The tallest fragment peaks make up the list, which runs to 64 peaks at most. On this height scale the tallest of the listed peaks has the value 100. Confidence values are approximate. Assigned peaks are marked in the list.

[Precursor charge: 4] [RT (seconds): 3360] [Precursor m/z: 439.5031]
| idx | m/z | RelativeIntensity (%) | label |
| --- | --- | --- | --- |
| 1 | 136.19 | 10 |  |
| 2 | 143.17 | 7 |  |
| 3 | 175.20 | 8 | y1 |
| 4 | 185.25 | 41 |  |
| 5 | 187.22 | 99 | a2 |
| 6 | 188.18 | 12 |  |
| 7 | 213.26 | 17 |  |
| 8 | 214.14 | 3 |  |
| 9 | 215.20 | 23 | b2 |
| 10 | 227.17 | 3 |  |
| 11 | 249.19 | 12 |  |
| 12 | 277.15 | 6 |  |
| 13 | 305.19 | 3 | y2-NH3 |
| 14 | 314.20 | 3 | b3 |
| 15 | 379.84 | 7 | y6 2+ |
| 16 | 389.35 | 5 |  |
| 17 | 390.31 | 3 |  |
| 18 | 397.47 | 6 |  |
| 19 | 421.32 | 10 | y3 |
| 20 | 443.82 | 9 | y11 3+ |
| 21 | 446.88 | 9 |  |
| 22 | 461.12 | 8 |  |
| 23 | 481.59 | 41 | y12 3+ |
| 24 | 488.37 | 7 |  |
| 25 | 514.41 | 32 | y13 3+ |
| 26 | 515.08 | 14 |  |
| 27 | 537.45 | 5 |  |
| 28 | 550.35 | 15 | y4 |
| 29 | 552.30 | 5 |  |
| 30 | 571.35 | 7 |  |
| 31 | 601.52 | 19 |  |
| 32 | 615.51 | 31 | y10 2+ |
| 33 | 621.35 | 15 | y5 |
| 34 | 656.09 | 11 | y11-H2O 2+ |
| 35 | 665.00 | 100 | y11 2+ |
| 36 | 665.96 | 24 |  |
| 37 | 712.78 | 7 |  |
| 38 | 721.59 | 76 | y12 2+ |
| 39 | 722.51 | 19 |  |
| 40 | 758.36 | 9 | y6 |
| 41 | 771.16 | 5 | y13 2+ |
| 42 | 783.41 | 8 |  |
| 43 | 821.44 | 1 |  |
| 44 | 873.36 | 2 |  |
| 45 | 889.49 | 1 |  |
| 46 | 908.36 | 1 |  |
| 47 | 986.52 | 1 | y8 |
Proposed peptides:
1) TLVLVSRLDHAEVFR (0.99)
Modifications: none | Calculated mass: 1753.9839 Da | Bond coverage: 10 of 14 | Precursor neutral mass: 1753.983 Da | Order not shown by the fragments: T1-L2, S6-R7, L8-D9, V13-F14

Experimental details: Taxonomy: Mus musculus. Conditions of this sample: strain: Swiss; material: brain synaptic membrane fraction; time: postnatal day 15. enzyme=trypsin. Fragmentation was carried out by HCD, with Orbitrap Fusion as the instrument. Expect fragment mass errors of up to 0.5 m/z.